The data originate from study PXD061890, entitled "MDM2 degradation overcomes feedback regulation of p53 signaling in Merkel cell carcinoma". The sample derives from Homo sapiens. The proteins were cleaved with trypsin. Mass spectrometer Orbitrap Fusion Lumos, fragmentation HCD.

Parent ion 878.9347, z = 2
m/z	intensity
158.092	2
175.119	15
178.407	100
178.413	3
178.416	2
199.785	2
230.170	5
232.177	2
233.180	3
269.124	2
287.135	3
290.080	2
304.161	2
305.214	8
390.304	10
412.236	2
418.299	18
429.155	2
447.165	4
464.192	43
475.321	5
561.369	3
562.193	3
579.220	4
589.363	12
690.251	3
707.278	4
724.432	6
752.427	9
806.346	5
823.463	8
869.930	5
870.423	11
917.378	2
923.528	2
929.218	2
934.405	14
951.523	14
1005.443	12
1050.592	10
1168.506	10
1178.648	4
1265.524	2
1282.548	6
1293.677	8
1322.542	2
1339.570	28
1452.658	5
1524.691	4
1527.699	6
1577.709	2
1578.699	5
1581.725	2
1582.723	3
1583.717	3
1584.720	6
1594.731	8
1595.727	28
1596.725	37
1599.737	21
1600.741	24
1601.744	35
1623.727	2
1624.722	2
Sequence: (+304.21)-LGNYAGAVQDC(+57.02)ER
Est. probability: 0.99
Could also be: none found
Bonds covered: 11 of 12; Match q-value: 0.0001
Fragment assignments: y1-NH3+ = 158.092, y1+ = 175.119, y2-NH3+ = 287.135, int C(+57.02)E = 290.080, y2+ = 304.161, cleaved tag = 305.214, a1+ = 390.304, b1+ = 418.299, y3-NH3+ = 447.165, y3+ = 464.192, b2+ = 475.321, a3+ = 561.369, y4-NH3+ = 562.193, y4+ = 579.220, b3+ = 589.363, y5-NH3+ = 690.251, y5+ = 707.278, a4+ = 724.432, b4+ = 752.427, y6+ = 806.346, b5+ = 823.463, precursor-H2O++ = 869.930, precursor-NH3++ = 870.423, y8-NH3+ = 917.378, a7+ = 923.528, y8+ = 934.405, b7+ = 951.523, y9+ = 1005.443, b8+ = 1050.592, y10+ = 1168.506, b9+ = 1178.648, y11-NH3+ = 1265.524, y11+ = 1282.548, b10+ = 1293.677, y12-NH3+ = 1322.542, y12+ = 1339.570